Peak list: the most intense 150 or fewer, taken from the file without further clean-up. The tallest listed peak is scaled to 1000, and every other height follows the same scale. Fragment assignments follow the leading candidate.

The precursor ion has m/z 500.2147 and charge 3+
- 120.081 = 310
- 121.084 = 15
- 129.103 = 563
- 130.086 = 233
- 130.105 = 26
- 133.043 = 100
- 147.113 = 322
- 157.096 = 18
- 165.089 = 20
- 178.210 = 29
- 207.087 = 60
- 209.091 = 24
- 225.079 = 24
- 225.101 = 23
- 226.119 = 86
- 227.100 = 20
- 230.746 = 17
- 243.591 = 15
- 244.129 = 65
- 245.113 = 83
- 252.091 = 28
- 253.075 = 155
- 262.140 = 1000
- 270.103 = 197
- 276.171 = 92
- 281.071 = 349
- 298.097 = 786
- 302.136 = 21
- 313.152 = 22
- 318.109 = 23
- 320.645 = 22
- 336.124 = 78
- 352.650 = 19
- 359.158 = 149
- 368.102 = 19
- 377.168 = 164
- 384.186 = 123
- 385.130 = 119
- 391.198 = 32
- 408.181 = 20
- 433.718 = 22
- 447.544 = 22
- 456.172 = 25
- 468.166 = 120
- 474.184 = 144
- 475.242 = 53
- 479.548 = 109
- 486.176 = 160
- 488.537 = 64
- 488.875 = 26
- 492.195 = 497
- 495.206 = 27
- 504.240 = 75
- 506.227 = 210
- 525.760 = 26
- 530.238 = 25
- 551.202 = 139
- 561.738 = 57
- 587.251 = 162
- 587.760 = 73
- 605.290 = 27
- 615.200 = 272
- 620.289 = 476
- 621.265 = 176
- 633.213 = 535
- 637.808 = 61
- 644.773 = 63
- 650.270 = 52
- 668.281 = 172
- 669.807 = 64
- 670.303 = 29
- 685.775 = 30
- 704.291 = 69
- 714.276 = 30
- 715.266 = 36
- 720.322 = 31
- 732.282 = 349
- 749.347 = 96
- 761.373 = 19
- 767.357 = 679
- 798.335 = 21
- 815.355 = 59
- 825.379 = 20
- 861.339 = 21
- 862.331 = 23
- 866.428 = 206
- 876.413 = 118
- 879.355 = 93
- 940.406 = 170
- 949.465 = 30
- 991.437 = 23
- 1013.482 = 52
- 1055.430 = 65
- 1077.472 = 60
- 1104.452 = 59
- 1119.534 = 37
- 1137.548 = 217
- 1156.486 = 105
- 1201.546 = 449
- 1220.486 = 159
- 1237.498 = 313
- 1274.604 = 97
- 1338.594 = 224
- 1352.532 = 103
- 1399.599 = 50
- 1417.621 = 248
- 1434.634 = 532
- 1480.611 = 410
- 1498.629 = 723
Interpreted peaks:
147.113,y1
262.140,y2
377.168,y3
492.195,y4
620.289,y5
767.357,y6
384.186,y6^2
866.428,y7
433.718,y7^2
1201.546,y10
1338.594,y11
669.807,y11^2
298.097,b2
385.130,b3
486.176,b4
243.591,b4^2
633.213,b5
732.282,b6
879.355,b7
561.738,b9^2
1237.498,b10
1352.532,b11
129.103,y1-18
130.086,y1-17
244.129,y2-18
245.113,y2-17
359.158,y3-18
474.184,y4-18
302.136,y5-17^2
749.347,y6-18
949.465,y8-64
1137.548,y10-64
1274.604,y11-64
637.808,y11-64^2
468.166,b4-18
615.200,b5-18
668.281,b6-64
714.276,b6-18
815.355,b7-64
861.339,b7-18
1104.452,b9-18
1220.486,b10-17
133.043,a1
270.103,a2
704.291,a6
1498.629,p
207.087,HS-18 internal
225.101,HS internal
276.171,FK internal
336.124,STM[+15.9949] internal
391.198,FKD internal
506.227,FKDD internal
120.081,imm(F)
121.084,imm(F) M+1
130.105,y1-18 M+1
670.303,y11^2 M+1
Candidates:
* C[+57.0215]HSTM[+15.9949]VFKDDDK (99%)
Elemental formula: C61H95N17O23S2 | Calculated monoisotopic mass: 1497.6228 Da | Mass error: -0.4 ppm | Share of listed intensity explained: 74% | Cleavages seen: 11 of 11 | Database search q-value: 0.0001

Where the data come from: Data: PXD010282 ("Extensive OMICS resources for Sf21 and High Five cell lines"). The study covers Spodoptera frugiperda and Trichoplusia ni. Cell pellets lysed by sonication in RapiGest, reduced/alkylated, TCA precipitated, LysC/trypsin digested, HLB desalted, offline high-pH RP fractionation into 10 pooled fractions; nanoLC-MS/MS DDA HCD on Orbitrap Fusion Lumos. Sample details: strain: High Five; material: cells; extract: tryptic peptides, high pH reversed-phase prefractionated; method: MaxQuant Andromeda peak list, HCD FTMS. Digest: trypsin. Charge deconvolution was applied to those fragments whose charge was readable.